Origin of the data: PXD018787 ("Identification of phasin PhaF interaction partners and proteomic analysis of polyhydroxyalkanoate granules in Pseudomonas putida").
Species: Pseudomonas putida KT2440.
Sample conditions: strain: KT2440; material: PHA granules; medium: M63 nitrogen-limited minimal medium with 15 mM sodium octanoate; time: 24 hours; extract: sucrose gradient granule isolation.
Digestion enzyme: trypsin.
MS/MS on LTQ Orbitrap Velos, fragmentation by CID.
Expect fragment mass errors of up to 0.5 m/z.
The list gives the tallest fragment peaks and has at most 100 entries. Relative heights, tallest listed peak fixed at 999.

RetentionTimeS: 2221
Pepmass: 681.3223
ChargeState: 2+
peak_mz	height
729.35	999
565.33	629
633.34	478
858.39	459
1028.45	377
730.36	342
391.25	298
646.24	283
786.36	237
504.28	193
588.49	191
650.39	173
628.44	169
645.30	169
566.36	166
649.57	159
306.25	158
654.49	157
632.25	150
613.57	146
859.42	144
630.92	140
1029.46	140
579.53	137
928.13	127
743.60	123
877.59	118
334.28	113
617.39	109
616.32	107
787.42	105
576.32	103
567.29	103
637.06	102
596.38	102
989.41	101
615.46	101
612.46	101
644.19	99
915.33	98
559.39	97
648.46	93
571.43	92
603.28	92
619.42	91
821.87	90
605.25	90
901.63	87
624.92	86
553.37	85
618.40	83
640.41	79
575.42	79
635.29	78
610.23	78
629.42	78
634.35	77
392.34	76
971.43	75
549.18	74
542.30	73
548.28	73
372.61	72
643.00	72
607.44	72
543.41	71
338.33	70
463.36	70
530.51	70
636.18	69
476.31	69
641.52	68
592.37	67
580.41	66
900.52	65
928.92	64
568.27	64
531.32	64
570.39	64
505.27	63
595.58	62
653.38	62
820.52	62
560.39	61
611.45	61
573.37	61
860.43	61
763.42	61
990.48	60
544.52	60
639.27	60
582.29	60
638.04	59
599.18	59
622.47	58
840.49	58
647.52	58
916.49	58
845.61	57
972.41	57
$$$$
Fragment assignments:
- y6, 632.25
- y7, 729.35
- y8, 858.39
- y9, 971.43
- y10, 1028.45
- y11²⁺, 596.38
- b2, 334.28
- b3, 391.25
- b4, 504.28
- b5, 633.34
- a2, 306.25
- a4, 476.31
- a5, 605.25
- b3 13C, 392.34
- b4 13C, 505.27
- b5 13C, 634.35
- y8 13C, 859.42
- y9 13C, 972.41
- y10 13C, 1029.46
Candidate: [+57.0215]-IYGIEPGNDGNR 0.70
Neutral mass: 1360.630 Da